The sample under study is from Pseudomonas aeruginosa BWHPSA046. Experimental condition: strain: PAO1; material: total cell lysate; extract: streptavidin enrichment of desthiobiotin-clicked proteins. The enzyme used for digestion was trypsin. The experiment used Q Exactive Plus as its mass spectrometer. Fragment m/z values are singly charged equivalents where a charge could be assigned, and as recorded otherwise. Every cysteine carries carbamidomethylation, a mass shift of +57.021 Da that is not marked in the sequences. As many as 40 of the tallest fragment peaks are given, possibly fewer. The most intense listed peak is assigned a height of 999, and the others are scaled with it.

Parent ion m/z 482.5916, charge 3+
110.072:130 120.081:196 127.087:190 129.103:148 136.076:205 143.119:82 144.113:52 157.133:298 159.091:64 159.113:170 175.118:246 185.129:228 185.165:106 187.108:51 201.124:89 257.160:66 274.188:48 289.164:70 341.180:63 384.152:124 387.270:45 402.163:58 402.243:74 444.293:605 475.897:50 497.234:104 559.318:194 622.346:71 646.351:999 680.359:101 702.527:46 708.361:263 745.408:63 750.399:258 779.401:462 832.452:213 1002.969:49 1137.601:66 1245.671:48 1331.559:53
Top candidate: NEGTIVSVSDGIVR - 99%
Mods: none
Calculated mass: 1444.7522 Da
Error: +0.6 ppm
Matched intensity: 46%
Bonds covered: 9 of 13
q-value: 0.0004
Source protein: ATP synthase subunit alpha (atpA, Q9HT18)
Residues: 28-41
Protein's organism: Pseudomonas aeruginosa
Measured neutral mass: 1444.753 Da
Matched peaks: 646.351 (y6), 444.293 (y4), 175.118 (y1), 832.452 (y8), 559.318 (y5), 159.113 (internal-VS-CO), 384.152 (b4-H2O), 497.234 (b5-H2O), 257.160 (y2-NH3), 745.408 (y7), 402.163 (b4), 187.108 (internal-VS), 274.188 (y2), 387.270 (y3)